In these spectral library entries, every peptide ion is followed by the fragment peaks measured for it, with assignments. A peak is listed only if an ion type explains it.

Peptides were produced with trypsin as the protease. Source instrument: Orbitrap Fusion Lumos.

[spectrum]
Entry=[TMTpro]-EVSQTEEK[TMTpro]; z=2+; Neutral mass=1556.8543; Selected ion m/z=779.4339
305.215/29.2 = intact tag | 406.262/21.7 = a1 | 434.256/100.0 = b1 | 451.321/58.9 = y1 | 505.329/19.0 = a2 | 533.324/64.8 = b2 | 562.349/11.8 = y2-H2O | 580.358/36.4 = y2 | 602.345/12.7 = b3-H2O | 620.357/29.5 = b3
709.401/39.5 = y3 | 748.414/40.3 = b4 | 770.422/14.1 = prec-H2O++ | 770.920/18.6 = prec-NH3++ | 810.453/44.7 = y4 | 849.462/22.9 = b5 | 938.511/31.5 = y5 | 978.503/41.4 = b6 | 1025.544/44.1 = y6 | 1107.551/40.0 = b7
1124.608/51.3 = y7
Confidence in the match: confident

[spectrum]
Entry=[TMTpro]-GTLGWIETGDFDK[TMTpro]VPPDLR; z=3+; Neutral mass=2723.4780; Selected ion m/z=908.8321
288.202/100.0 = y2 | 305.214/5.8 = intact tag | 310.139/5.3 = int. PPD | 362.235/4.2 = b1 | 463.282/8.9 = b2 | 564.854/14.4 = y7++ | 576.366/11.1 = b3 | 580.308/10.6 = y5-NH3 | 597.333/62.4 = y5 | 633.386/14.6 = b4
695.904/12.5 = y9++ | 696.404/12.9 = y6 | 791.472/8.8 = a5 | 819.469/16.4 = b5 | 832.444/5.3 = y12++ | 932.550/7.3 = b6 | 1015.037/15.1 = b13++ | 1064.579/14.6 = b14++ | 1128.702/5.9 = y7 | 1334.686/8.4 = b10
Confidence in the match: confident